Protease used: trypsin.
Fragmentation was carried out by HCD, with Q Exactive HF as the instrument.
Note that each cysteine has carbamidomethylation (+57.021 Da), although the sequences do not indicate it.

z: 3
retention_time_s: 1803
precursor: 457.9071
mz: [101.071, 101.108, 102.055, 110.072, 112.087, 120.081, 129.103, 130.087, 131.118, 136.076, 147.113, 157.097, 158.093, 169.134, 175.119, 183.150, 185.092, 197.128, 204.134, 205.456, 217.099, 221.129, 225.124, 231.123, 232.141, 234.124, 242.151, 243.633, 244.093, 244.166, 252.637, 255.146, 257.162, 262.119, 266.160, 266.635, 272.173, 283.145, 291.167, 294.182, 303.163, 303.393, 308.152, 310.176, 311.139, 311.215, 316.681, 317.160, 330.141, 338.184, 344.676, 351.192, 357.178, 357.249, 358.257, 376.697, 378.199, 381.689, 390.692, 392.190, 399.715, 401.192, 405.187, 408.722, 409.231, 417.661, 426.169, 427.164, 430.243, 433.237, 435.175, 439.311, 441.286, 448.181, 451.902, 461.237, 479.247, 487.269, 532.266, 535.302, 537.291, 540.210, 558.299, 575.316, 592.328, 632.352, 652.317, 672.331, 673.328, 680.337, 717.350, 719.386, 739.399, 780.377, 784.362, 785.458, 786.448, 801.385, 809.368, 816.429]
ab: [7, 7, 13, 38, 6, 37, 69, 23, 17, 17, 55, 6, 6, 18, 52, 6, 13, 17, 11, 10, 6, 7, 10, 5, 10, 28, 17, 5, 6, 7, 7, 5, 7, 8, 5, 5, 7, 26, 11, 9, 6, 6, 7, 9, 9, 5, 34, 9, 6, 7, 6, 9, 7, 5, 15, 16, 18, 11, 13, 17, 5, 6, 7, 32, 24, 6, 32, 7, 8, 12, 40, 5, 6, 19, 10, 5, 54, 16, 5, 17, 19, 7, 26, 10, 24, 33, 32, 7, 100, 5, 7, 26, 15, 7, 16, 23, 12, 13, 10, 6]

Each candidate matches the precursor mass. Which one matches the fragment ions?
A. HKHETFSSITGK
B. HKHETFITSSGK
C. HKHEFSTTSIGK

HKHETFITSSGK, listed as B.

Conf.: 0.99
Marked peaks: Imm-K at 101.11, Imm-E at 102.06, Imm-H at 110.07, Imm-F at 120.08, y1-H2O at 129.10, y1-NH3 at 130.09, y1 at 147.11, y2 at 204.13, y5-H2O++ at 231.12, b2 at 266.16, b4++ at 266.64, y3 at 291.17, b5-H2O++ at 308.15, b5++ at 317.16, y4 at 378.20, b6-H2O++ at 381.69, b6++ at 390.69, parent-H2O+++ at 451.90, y5-H2O at 461.24, y5 at 479.25, b4 at 532.27, y6 at 592.33, y7 at 739.40, b6 at 780.38